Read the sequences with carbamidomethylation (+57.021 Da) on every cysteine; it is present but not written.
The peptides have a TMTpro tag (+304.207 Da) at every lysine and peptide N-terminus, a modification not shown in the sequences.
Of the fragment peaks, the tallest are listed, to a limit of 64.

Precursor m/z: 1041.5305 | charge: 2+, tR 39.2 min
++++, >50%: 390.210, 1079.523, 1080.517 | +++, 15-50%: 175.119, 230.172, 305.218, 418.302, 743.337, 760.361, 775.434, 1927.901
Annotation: 175.119 y1, 390.210 y3, 760.361 y7, 1079.523 y10, 418.302 b1, 775.434 b4, 743.337 y7-NH3, 305.218 intact tag, 1080.517 y10 isotope
Likeliest peptide: LENNLDGYVPTGDSQR
Probability: 90%
Chemical formula: C82[13C]7H141N23[15N]2O32
Precursor mass error: +5.5 ppm
Cleavages seen: 6 of 15
Organism: Mus musculus
Precursor neutral mass: 2081.046 Da
Stretches of unproven order: E2-N4, L5-D6, G7-V9, P10-D13, S14-Q15

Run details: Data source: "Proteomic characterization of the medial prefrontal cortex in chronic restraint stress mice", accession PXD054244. Taxon: Mus musculus. Digested with trypsin. Acquired on Orbitrap Fusion Lumos.